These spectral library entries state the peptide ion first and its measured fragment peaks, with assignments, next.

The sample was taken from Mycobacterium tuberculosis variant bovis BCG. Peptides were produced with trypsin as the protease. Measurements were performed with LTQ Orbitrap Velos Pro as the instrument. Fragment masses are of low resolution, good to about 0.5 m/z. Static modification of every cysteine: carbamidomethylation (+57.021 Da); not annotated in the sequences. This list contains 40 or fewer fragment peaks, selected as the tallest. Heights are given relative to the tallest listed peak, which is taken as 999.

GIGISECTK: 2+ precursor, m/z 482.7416
143.1 118 a2+
171.0 136 b2+
228.1 124 b3+
301.2 39
313.2 289
341.2 235 b4+
342.2 33
368.8 78
397.7 88 y7++
403.3 76
408.2 34 y3+
428.3 87 b5+
432.1 50
447.8 50
450.0 32
451.1 31
464.4 66
465.4 95
467.8 32
470.2 46
471.2 185
473.0 102
473.9 455 parent-H2O++
537.2 108 y4+
552.4 76
575.8 74
599.5 31
609.0 107
609.9 30
624.3 999 y5+
625.3 219 y5+ iso1
651.3 30
664.4 46
671.1 70
672.1 45
708.4 30
737.4 88 y6+
794.4 876 y7+
795.3 218 y7+ iso1
818.3 33 b8+
Confidence: 99%